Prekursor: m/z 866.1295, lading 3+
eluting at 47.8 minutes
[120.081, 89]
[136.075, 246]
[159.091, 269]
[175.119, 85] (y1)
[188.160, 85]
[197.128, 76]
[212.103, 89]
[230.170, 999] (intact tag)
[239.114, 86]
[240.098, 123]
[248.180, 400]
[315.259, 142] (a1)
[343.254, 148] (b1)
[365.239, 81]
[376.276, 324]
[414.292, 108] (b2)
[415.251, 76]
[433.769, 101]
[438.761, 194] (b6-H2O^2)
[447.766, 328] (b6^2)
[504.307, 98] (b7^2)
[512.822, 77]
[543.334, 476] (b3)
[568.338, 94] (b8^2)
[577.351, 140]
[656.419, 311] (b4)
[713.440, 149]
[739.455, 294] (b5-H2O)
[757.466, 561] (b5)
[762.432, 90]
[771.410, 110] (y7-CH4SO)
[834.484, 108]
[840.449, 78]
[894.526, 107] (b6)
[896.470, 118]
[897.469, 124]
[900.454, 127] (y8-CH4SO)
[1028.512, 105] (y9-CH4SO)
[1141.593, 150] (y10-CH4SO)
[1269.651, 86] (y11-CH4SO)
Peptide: (tmt)-IAEITHLQQQLQESQQM(ox)LGR
Match confidence: 90%
Mods: a TMT 6/10/11-plex tag on the N-terminus and oxidation on M17 | Elemental formula: C107[13C]4H187N32[15N]O36S | Precursor mass error: +1.0 ppm | Intensity explained: 61% | Taxon: Rattus norvegicus

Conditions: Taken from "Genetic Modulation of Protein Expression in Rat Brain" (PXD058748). The sample comes from Rattus norvegicus. Proteolytic enzyme: trypsin. The fragmentation method was HCD, and the measurements were made on Orbitrap Fusion.